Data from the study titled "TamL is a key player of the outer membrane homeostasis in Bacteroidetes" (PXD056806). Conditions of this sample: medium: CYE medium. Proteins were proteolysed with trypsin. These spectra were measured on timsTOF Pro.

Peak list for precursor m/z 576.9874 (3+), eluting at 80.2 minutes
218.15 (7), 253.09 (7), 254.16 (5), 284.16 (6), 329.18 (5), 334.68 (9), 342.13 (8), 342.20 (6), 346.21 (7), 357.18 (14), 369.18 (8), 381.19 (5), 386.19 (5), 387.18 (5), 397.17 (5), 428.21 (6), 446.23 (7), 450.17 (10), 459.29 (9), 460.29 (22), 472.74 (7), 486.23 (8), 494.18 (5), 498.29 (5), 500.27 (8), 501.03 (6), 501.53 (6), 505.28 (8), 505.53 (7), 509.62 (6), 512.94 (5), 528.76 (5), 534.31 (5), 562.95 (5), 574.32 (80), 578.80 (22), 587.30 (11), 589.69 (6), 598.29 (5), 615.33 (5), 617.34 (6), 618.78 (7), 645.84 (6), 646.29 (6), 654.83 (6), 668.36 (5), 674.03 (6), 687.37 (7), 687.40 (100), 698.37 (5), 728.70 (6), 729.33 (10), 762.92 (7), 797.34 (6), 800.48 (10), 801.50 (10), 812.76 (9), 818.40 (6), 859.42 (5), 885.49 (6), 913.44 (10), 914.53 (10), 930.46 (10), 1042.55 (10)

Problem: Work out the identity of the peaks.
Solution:
ion	m/z
y2	218.15
b3-H2O	284.16
y3-NH3	329.18
y3	346.21
int(ENI)	357.18
int(N[+0.9840]LQA)	428.21
y4	459.29
y5	574.32
b6	587.30
b7-H2O	668.36
y6	687.40
y7	800.48
y8	914.53
b10	1042.55

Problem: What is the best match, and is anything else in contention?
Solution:
  TSLVEGVENILN[+0.9840]LQAK 98%

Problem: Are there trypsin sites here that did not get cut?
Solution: No, none.

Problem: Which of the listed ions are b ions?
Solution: b6 and b10.